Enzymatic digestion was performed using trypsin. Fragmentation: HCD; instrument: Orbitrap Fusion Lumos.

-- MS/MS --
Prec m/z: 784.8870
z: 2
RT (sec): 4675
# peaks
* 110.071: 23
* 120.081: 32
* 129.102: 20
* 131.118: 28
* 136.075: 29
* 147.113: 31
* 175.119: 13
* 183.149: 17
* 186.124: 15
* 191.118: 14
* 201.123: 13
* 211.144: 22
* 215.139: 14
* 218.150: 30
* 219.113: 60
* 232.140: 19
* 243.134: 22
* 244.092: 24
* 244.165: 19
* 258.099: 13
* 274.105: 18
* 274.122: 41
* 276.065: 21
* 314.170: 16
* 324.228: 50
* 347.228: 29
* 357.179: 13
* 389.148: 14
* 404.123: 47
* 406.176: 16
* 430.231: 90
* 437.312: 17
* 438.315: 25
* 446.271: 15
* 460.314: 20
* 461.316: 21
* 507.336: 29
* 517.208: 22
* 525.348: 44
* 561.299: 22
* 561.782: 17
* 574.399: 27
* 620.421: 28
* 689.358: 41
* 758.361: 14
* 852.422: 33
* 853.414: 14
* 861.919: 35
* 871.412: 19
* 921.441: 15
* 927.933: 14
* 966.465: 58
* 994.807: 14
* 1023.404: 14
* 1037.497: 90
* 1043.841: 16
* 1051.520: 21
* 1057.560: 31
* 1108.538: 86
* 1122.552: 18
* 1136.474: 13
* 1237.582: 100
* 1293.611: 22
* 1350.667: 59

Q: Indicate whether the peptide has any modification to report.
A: No reportable modification.

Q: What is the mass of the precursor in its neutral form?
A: Neutral mass: 1567.759 Da; formula: (m/z − 1.00728) × 2.

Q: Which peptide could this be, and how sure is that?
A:
1. FALEAANYQDTIGR (confident)

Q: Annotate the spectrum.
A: 120.081 [immonium F], 136.075 [immonium Y], 175.119 [y1], 191.118 [a2], 219.113 [b2], 232.140 [y2], 314.170 [internal ALE], 446.271 [y4], 561.299 [y5], 689.358 [y6], 852.422 [y7], 966.465 [y8], 1037.497 [y9], 1108.538 [y10], 1237.582 [y11], 1350.667 [y12]

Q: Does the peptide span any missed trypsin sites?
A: It has none.

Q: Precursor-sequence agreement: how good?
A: The m/z calculates to 784.8888, so the error is -2.3 ppm.

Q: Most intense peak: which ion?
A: The peak at m/z 1237.582 is the ion y11, which here means the last 11 residues (EAANYQDTIGR), charge 1+.

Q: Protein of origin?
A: Vimentin (Vim, P20152), residues 351 to 364.